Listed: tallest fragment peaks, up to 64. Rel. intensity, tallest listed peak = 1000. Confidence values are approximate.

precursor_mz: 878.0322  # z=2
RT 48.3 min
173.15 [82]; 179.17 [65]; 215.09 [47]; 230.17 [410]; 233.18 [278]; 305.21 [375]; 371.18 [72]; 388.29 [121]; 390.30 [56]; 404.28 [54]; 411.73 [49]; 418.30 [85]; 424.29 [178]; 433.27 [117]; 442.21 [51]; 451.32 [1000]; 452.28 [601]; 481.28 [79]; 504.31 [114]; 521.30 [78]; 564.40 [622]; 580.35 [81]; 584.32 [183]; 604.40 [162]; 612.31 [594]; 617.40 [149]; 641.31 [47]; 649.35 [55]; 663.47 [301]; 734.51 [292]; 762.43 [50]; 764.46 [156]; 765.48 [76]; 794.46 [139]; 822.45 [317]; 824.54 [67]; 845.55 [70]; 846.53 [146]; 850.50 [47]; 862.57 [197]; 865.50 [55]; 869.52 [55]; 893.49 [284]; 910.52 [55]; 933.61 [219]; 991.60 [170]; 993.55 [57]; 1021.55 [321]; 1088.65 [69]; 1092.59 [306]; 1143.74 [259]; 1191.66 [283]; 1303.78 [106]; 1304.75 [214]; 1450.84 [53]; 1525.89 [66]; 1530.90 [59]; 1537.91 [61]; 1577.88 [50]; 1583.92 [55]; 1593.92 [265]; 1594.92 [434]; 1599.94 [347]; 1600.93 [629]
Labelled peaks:
mz,ion
451.32,y1 +K(tmtpro)
564.40,y2 +I
663.47,y3 +V
734.51,y4 +A
862.57,y5 +Q
933.61,y6 +A
1143.74,y8 +PL
1303.78,y9 +C(cam)
452.28,b1 +(tmtpro)-F
612.31,b2 +C(cam)
822.45,b4 +PL
893.49,b5 +A
1021.55,b6 +Q
1092.59,b7 +A
1191.66,b8 +V
1304.75,b9 +I
845.55,y5-NH3
424.29,a1
584.32,a2
794.46,a4
865.50,a5
993.55,a6
869.52,p-NH3(2+)
371.18,int. C(cam)PL
442.21,int. C(cam)PLA
481.28,int. PLAQA
580.35,int. PLAQAV
305.21,whole tag
Match: (tmtpro)-FC(cam)PLAQAVIK(tmtpro)
Est. probability: 0.99
Next best: -
Elemental formula: C69[13C]14H137N15[15N]4O19S
Theoretical neutral mass: 1754.0410 Da
Intensity explained: 60%
Bonds covered: 8 of 9
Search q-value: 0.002
Species: Homo sapiens
Observed mass: 1754.050 Da
Order not fixed by the main ion series: P3-L4

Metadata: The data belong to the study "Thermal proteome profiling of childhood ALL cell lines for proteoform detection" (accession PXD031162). Derived from Homo sapiens. Sample conditions: material: cells; health: childhood B cell precursor acute lymphoblastic leukemia; extract: soluble protein after heat treatment; fraction: 56. Digestion of the proteins employed trypsin. Which instrument and fragmentation? Q Exactive HF and HCD.